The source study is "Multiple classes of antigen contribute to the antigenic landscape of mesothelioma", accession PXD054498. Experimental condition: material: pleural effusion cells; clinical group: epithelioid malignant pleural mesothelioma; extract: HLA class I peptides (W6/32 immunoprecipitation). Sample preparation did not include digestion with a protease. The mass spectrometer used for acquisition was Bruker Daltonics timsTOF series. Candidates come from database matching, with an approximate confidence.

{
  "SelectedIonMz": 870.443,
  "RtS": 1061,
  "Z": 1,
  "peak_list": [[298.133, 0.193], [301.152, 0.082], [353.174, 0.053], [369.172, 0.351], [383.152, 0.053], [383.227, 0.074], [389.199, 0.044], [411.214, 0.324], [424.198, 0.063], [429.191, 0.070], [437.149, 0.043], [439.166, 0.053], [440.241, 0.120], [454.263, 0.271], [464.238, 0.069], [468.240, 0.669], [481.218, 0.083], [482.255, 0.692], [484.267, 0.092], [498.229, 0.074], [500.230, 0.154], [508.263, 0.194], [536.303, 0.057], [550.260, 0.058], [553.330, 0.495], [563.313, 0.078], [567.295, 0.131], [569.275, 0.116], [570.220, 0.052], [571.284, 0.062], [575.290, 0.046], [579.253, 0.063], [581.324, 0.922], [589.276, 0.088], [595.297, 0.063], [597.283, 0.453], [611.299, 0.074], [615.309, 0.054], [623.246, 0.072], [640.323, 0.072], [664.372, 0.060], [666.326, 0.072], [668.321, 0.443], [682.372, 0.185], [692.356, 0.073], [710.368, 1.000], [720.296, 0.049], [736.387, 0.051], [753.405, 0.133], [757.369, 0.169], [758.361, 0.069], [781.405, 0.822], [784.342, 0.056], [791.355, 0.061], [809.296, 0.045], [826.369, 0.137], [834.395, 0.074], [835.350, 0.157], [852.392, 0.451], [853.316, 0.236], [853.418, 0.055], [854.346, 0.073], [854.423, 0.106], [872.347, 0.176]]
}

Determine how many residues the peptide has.
Its length is 9 residues.

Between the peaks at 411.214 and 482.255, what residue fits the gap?
The gap comes to 71.041. The residue that fits is alanine (A), residue mass 71.037.

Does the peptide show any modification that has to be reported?
Modifications to report: none.

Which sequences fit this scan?
- LPAEAVEAA, very high

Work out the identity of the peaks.
710.37 -> b7 | 581.32 -> b6 | 781.41 -> b8 | 482.26 -> b5 | 468.24 -> int. PAEAV | 553.33 -> a6 | 597.28 -> int. PAEAVE | 369.17 -> int. PAEA | 411.21 -> b4 | 454.26 -> a5 | 298.13 -> int. PAE | 682.37 -> a7 | 757.37 -> y8 | 753.41 -> a8 | 589.28 -> y6 | 563.31 -> b6-H2O | 383.23 -> a4 | 692.36 -> b7-H2O | 429.19 -> int. EAVE | 758.36 -> y8 iso1 | 464.24 -> b5-H2O | 853.42 -> precursor-NH3 | 389.20 -> y4